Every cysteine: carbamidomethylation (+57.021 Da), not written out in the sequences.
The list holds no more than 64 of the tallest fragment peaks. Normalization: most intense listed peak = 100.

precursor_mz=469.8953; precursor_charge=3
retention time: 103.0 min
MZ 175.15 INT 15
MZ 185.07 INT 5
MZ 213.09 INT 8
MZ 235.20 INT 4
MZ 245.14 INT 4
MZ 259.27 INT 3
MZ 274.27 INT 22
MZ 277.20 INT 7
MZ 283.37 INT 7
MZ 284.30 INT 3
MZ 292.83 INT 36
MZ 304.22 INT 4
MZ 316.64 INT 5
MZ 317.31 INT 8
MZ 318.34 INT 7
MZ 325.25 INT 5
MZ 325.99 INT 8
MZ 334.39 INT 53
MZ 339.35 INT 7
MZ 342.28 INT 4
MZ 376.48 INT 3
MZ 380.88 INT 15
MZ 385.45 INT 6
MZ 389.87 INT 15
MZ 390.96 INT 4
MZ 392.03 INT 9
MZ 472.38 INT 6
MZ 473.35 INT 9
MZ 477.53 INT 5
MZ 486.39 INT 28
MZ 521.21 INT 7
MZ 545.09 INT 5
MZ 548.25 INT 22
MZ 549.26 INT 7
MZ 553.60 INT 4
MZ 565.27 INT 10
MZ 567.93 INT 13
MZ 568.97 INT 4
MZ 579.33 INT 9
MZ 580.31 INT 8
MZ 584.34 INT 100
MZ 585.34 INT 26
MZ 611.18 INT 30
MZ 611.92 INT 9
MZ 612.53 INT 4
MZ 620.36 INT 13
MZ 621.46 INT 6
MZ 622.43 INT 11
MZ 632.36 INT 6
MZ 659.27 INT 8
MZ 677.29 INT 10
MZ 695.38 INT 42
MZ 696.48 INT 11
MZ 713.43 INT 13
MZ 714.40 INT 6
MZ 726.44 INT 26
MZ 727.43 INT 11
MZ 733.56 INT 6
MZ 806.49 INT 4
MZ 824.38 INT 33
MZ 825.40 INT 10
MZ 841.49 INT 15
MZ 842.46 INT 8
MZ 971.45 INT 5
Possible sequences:
1. FRDEFEFYVR | 99%
PTMs: none; Chemical formula: C67H90N16O18; Calculated mass: 1406.6619 Da; Error: +1.5 ppm; Bonds covered: 7 of 9; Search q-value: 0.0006; Observed mass: 1406.664 Da; Residues the ladder does not order: F1-R2, D3-E4
Explained peaks:
MZ 175.15 INT 15 = y1
MZ 185.07 INT 5 = none
MZ 213.09 INT 8 = none
MZ 235.20 INT 4 = none
MZ 245.14 INT 4 = none
MZ 259.27 INT 3 = none
MZ 274.27 INT 22 = y2
MZ 277.20 INT 7 = none
MZ 283.37 INT 7 = none
MZ 284.30 INT 3 = none
MZ 292.83 INT 36 = y4++
MZ 304.22 INT 4 = b2
MZ 316.64 INT 5 = none
MZ 317.31 INT 8 = none
MZ 318.34 INT 7 = none
MZ 325.25 INT 5 = none
MZ 325.99 INT 8 = none
MZ 334.39 INT 53 = none
MZ 339.35 INT 7 = none
MZ 342.28 INT 4 = none
MZ 376.48 INT 3 = none
MZ 380.88 INT 15 = none
MZ 385.45 INT 6 = none
MZ 389.87 INT 15 = none
MZ 390.96 INT 4 = none
MZ 392.03 INT 9 = none
MZ 472.38 INT 6 = none
MZ 473.35 INT 9 = none
MZ 477.53 INT 5 = none
MZ 486.39 INT 28 = b7++ or y7-H2O++
MZ 521.21 INT 7 = none
MZ 545.09 INT 5 = none
MZ 548.25 INT 22 = b4
MZ 549.26 INT 7 = b4 isotope
MZ 553.60 INT 4 = none
MZ 565.27 INT 10 = none
MZ 567.93 INT 13 = b8++
MZ 568.97 INT 4 = none
MZ 579.33 INT 9 = none
MZ 580.31 INT 8 = none
MZ 584.34 INT 100 = y4
MZ 585.34 INT 26 = y4 isotope
MZ 611.18 INT 30 = none
MZ 611.92 INT 9 = none
MZ 612.53 INT 4 = none
MZ 620.36 INT 13 = none
MZ 621.46 INT 6 = none
MZ 622.43 INT 11 = none
MZ 632.36 INT 6 = none
MZ 659.27 INT 8 = none
MZ 677.29 INT 10 = b5-H2O
MZ 695.38 INT 42 = b5
MZ 696.48 INT 11 = b5 isotope
MZ 713.43 INT 13 = y5
MZ 714.40 INT 6 = y5 isotope
MZ 726.44 INT 26 = none
MZ 727.43 INT 11 = none
MZ 733.56 INT 6 = none
MZ 806.49 INT 4 = none
MZ 824.38 INT 33 = b6
MZ 825.40 INT 10 = b6 isotope
MZ 841.49 INT 15 = none
MZ 842.46 INT 8 = none
MZ 971.45 INT 5 = b7

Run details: Enzyme used for proteolysis: trypsin. The experiment used CID for fragmentation. Fragment tolerance: 0.5 m/z.